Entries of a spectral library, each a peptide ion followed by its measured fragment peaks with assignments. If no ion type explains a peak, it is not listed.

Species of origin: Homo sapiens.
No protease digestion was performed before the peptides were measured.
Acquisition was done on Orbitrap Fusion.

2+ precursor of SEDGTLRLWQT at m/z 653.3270
mz=101.069 | h=7 | assignment=Q immonium,
mz=102.055 | h=4 | assignment=y_1-H2O,
mz=120.065 | h=7 | assignment=y_1,
mz=159.092 | h=17 | assignment=W immonium,
mz=189.087 | h=62 | assignment=a_2,
mz=217.082 | h=37 | assignment=b_2,
mz=230.114 | h=21 | assignment=y_2-H2O,
mz=231.098 | h=14 | assignment=y_2-NH3,
mz=248.125 | h=4 | assignment=y_2,
mz=315.146 | h=5 | assignment=internal WQ,
mz=332.109 | h=7 | assignment=b_3,
mz=593.795 | h=6 | assignment=b_10²⁺,
mz=686.363 | h=4 | assignment=y_5-NH3,
mz=703.389 | h=16 | assignment=y_5,
mz=731.371 | h=4 | assignment=a_7,
mz=741.356 | h=5 | assignment=b_7-H2O,
mz=759.365 | h=43 | assignment=b_7,
mz=798.461 | h=4 | assignment=y_6-H2O,
mz=799.448 | h=6 | assignment=y_6-NH3,
mz=816.473 | h=28 | assignment=y_6,
mz=844.454 | h=25 | assignment=a_8,
mz=854.436 | h=4 | assignment=b_8-H2O,
mz=872.448 | h=25 | assignment=b_8,
mz=917.524 | h=16 | assignment=y_7,
mz=956.532 | h=5 | assignment=y_8-H2O,
mz=957.518 | h=8 | assignment=y_8-NH3,
mz=974.543 | h=63 | assignment=y_8,
mz=1030.532 | h=39 | assignment=a_9,
mz=1040.514 | h=4 | assignment=b_9-H2O,
mz=1058.527 | h=41 | assignment=b_9,
mz=1071.556 | h=11 | assignment=y_9-H2O,
mz=1072.545 | h=14 | assignment=y_9-NH3,
mz=1089.570 | h=100 | assignment=y_9,
mz=1186.586 | h=6 | assignment=b_10
Match probability: 0.99

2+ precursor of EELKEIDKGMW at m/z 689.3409
mz=102.055 | h=11 | assignment=a_1,
mz=159.092 | h=19 | assignment=W immonium,
mz=205.097 | h=64 | assignment=y_1,
mz=231.097 | h=47 | assignment=a_2,
mz=259.093 | h=100 | assignment=b_2,
mz=503.763 | h=29 | assignment=y_8²⁺,
mz=512.769 | h=25 | assignment=b_9-H2O²⁺,
mz=521.255 | h=31 | assignment=y_4,
mz=611.302 | h=45 | assignment=b_5-H2O,
mz=636.283 | h=30 | assignment=y_5,
mz=680.334 | h=38 | assignment=precursor-H2O²⁺,
mz=749.369 | h=33 | assignment=y_6,
mz=857.430 | h=28 | assignment=b_7,
mz=878.405 | h=54 | assignment=y_7,
mz=1006.506 | h=89 | assignment=y_8
Match probability: 0.99

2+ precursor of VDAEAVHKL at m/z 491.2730
mz=102.055 | h=7 | assignment=E immonium,
mz=110.071 | h=82 | assignment=H immonium,
mz=187.108 | h=40 | assignment=a_2,
mz=215.103 | h=87 | assignment=b_2,
mz=260.198 | h=38 | assignment=y_2,
mz=272.124 | h=15 | assignment=internal AEA,
mz=286.139 | h=7 | assignment=b_3,
mz=308.172 | h=21 | assignment=internal AVH,
mz=316.115 | h=16 | assignment=internal DAE,
mz=384.225 | h=8 | assignment=y_7²⁺,
mz=387.152 | h=31 | assignment=internal DAEA,
mz=397.256 | h=100 | assignment=y_3,
mz=436.266 | h=8 | assignment=internal AVHK,
mz=486.219 | h=12 | assignment=b_5,
mz=496.325 | h=8 | assignment=y_4,
mz=567.359 | h=43 | assignment=y_5,
mz=696.405 | h=31 | assignment=y_6,
mz=767.447 | h=43 | assignment=y_7,
mz=864.453 | h=9 | assignment=y_8-H2O,
mz=882.465 | h=90 | assignment=y_8
Match probability: 0.99

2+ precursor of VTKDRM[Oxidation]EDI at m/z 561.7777
mz=132.102 | h=3 | assignment=y_1,
mz=173.129 | h=39 | assignment=a_2,
mz=201.124 | h=21 | assignment=b_2,
mz=247.128 | h=5 | assignment=y_2,
mz=461.719 | h=25 | assignment=y_7²⁺,
mz=512.243 | h=37 | assignment=y_8²⁺,
mz=529.778 | h=15 | assignment=precursor-CH4SO²⁺,
mz=615.310 | h=20 | assignment=y_5-CH4SO,
mz=679.301 | h=7 | assignment=y_5,
mz=730.337 | h=59 | assignment=y_6-CH4SO,
mz=794.334 | h=40 | assignment=y_6,
mz=858.432 | h=100 | assignment=y_7-CH4SO,
mz=922.428 | h=59 | assignment=y_7,
mz=927.454 | h=10 | assignment=b_8-CH4SO,
mz=959.482 | h=88 | assignment=y_8-CH4SO,
mz=991.450 | h=42 | assignment=b_8,
mz=1023.477 | h=24 | assignment=y_8,
mz=1122.543 | h=19 | assignment=precursor
Match probability: 0.99